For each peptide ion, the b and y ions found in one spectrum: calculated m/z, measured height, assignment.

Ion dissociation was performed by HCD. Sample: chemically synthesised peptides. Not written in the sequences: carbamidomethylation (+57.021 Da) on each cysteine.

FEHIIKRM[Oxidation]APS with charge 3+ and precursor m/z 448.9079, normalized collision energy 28
106.050	2	y1
203.103	28	y2
274.140	2	y3
277.118	21	b2
353.189	3	y6^2
409.731	8	y7^2
414.177	15	b3
462.774	1	b7^2
466.273	24	y8^2
527.261	5	b4
534.803	100	y9^2
536.292	5	b8^2
571.811	17	b9^2
577.276	3	y5
599.324	34	y10^2
640.345	2	b5
705.371	4	y6
818.455	10	y7
931.539	3	y8

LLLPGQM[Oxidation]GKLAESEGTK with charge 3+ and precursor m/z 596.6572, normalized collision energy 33
147.113	6	y1
227.175	80	b2
248.160	4	y2
305.182	15	y3
340.259	3	b3
434.225	3	y4
521.257	12	y5
583.790	2	y11^2
647.819	3	y12^2
650.299	8	y6
676.330	15	y13^2
721.336	13	y7
724.856	100	y14^2
781.398	16	y15^2
834.420	12	y8
962.515	2	y9
1019.537	9	y10
1166.572	2	y11
1351.652	1	y13

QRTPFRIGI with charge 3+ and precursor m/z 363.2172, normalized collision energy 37
132.102	52	y1
189.123	24	y2
285.167	55	b2
302.207	6	y3
351.719	8	y6^2
386.215	38	b3
393.722	30	b6^2
402.242	48	y7^2
458.309	73	y4
478.775	9	b8^2
480.293	8	y8^2
605.377	100	y5
630.336	45	b5
702.430	53	y6

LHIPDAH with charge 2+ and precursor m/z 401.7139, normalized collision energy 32
156.077	56	y1
227.114	38	y2
251.150	100	b2
342.141	6	y3
345.172	13	y6^2
364.234	22	b3
439.194	51	y4
552.278	19	y5

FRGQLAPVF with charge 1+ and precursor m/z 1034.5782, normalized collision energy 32
304.177	17	b2
361.198	22	b3
362.207	43	y3
433.245	12	y4
489.257	18	b4
602.341	17	b5
673.378	34	b6
869.499	29	b8
887.510	100	y8

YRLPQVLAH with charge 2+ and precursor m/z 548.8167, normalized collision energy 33
156.077	100	y1
227.114	23	y2
320.172	3	b2
329.687	6	b5^2
340.198	6	y3
379.221	4	b6^2
433.256	2	b3
658.367	12	b5
664.378	4	y6
757.436	21	b6
870.520	24	b7
941.557	49	b8

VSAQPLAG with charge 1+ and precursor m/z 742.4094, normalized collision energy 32
147.076	3	y2
187.108	18	b2
258.145	4	b3
260.160	9	y3
357.213	100	y4
386.203	22	b4
483.256	6	b5
596.340	6	b6
667.377	6	b7

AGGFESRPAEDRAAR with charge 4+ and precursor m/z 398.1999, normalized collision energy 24
129.066	4	b2
237.151	2	y4^2
294.664	8	y5^2
376.867	5	y10^3
419.881	6	y11^3
443.230	2	y8^2
468.904	5	y12^3
487.911	46	y13^3
506.918	100	y14^3

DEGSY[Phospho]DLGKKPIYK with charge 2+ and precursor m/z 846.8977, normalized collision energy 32
147.113	20	y1
245.077	18	b2
302.098	17	b3
310.176	65	y2
389.130	11	b4
423.260	9	y3
473.808	5	y8^2
520.313	100	y4
648.408	35	y5
652.836	6	y10^2
696.352	23	y11^2
724.863	49	y12^2
747.187	26	b6
773.845	8	b13^2
776.503	10	y6
789.384	52	y13^2
833.524	51	y7
860.271	14	b7
946.608	28	y8
1061.635	12	y9
1173.482	23	b10
1304.665	9	y10
1383.619	10	b12